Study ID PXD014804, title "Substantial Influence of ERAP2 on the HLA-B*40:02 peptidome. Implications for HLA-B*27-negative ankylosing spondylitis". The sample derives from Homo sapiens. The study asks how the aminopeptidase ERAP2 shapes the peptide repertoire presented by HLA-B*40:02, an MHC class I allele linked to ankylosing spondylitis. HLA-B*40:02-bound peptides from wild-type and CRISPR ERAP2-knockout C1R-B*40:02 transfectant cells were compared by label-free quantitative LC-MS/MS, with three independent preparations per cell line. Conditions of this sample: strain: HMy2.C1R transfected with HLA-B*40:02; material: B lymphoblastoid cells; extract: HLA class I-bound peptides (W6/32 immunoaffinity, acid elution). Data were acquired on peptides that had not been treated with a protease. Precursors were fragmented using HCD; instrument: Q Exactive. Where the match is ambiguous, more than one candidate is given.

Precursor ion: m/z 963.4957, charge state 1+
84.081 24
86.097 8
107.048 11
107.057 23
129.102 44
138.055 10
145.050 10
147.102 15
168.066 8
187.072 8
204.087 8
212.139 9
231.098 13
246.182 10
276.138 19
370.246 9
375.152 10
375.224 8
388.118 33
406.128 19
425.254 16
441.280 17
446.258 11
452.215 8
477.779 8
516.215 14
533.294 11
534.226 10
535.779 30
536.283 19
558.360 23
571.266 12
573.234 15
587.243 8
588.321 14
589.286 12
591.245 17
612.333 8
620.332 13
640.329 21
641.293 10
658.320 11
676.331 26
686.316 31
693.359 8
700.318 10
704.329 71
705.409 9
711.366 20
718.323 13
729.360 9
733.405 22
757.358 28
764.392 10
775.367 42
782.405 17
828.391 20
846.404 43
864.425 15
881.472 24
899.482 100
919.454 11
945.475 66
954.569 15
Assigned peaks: 84.081 [immonium K-NH3], 86.097 [immonium L/I], 231.098 [b(2)], 246.182 [y(2)], 375.152 [SSAE internal], 375.224 [y(3)], 446.258 [y(4)], 533.294 [y(5)], 571.266 [b(6)-H2O], 589.286 [b(6)], 620.332 [y(6)], 700.318 [b(7)-H2O], 718.323 [b(7)], 733.405 [y(7)], 846.404 [b(8)], 945.475 [parent-H2O]
Candidate peptides:
1. TEISSAEKV (confident)
Chemical formula: C40H70N10O17; Calculated monoisotopic mass: 962.4920 Da; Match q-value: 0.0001; Protein: Microtubule-associated protein 4 (MAP4, P27816); Location: 428-436; Organism: Homo sapiens